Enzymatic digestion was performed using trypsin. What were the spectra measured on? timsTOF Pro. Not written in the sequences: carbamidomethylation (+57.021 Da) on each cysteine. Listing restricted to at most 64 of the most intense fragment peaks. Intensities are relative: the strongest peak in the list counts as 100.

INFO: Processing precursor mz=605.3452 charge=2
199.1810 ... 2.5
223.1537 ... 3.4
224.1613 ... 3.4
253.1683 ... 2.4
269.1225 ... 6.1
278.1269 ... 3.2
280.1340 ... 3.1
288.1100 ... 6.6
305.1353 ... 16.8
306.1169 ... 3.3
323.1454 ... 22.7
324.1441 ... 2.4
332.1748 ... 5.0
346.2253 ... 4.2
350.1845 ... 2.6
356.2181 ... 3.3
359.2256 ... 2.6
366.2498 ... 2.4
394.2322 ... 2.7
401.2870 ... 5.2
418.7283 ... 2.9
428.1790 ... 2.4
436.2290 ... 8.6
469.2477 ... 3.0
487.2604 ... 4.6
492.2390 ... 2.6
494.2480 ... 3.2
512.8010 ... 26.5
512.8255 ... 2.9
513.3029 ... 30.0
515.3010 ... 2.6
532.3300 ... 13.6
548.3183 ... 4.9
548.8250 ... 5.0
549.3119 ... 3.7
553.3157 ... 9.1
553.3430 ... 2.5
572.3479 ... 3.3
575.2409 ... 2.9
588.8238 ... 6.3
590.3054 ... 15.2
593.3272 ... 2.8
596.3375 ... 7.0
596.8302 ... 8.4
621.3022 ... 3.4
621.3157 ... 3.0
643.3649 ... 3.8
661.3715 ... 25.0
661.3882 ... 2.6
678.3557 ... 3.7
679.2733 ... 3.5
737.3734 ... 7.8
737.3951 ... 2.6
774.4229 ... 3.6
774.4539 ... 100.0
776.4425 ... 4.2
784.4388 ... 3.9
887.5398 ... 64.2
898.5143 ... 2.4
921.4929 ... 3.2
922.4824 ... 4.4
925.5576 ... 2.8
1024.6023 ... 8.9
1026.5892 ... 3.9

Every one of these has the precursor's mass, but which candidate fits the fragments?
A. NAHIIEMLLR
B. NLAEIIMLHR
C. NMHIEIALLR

NAHIIEMLLR, listed as A.

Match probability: 0.99
Identified fragments: b3-H2O 305.1353, b3-NH3 306.1169, b3 323.1454, internal-IIE 356.2181, y3 401.2870, b4 436.2290, internal-IIEM 487.2604, y8²⁺ 512.8010, y8²⁺ 13C 513.3029, y4-NH3 515.3010, y4 532.3300, y9²⁺ 548.3183, y9²⁺ 13C 548.8250, b5 549.3119, p-H2O²⁺ 596.3375, p-NH3²⁺ 596.8302, y5-H2O 643.3649, y5 661.3715, b6 678.3557, y6 774.4539, y7 887.5398, b8 922.4824, y8 1024.6023